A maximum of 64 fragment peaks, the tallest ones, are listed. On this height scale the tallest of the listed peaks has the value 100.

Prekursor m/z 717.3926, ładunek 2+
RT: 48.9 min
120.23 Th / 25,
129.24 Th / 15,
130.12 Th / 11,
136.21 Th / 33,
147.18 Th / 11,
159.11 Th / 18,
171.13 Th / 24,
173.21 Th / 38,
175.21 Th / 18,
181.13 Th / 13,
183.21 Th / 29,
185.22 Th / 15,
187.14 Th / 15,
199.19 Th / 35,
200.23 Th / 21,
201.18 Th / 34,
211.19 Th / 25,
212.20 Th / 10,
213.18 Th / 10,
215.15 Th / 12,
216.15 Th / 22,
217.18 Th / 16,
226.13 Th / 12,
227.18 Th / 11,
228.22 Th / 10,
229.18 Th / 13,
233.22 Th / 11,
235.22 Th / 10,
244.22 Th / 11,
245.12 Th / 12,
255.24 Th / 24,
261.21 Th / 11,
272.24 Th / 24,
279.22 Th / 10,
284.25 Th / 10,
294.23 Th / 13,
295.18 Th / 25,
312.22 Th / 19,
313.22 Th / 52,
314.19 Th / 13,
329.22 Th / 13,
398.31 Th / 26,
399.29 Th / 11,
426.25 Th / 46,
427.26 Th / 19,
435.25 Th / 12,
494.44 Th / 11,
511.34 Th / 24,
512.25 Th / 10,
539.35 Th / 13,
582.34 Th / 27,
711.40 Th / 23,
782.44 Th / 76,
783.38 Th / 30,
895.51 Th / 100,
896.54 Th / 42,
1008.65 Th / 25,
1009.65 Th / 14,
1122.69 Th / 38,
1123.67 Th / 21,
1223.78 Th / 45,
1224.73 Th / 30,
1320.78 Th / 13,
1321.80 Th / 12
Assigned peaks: [(120.23, "immonium F"), (136.21, "immonium Y"), (175.21, "y1"), (183.21, "a2"), (211.19, "b2"), (255.24, "y2-17"), (272.24, "y2"), (284.25, "a3"), (294.23, "b3-18"), (312.22, "b3"), (398.31, "a4"), (426.25, "b4"), (435.25, "y3"), (511.34, "a5"), (539.35, "b5"), (582.34, "y4"), (711.40, "y5"), (782.44, "y6"), (783.38, "y6 iso1"), (895.51, "y7"), (896.54, "y7 iso1"), (1008.65, "y8"), (1009.65, "y8 iso1"), (1122.69, "y9"), (1123.67, "y9 iso1"), (1223.78, "y10"), (1224.73, "y10 iso1"), (1320.78, "y11"), (1321.80, "y11 iso1")]
Hits: {"IPTNILAEFYPR": "99%"}
Calculated monoisotopic mass: 1432.7715 Da
Mass error: -0.6 ppm
Share of listed intensity explained: 59%
Protein: Vacuolar proton pump subunit B (551721, A0A7M7RAS0)
Residues: 480-491
Neutral mass: 1432.771 Da
Stretches of unproven order: none

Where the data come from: Organism(s): Apis mellifera. The protein sample was treated with trypsin for digestion. Precursors were fragmented using HCD; instrument: Orbitrap Exploris 240. Fragments were measured at unit resolution, so match them within 0.5 m/z.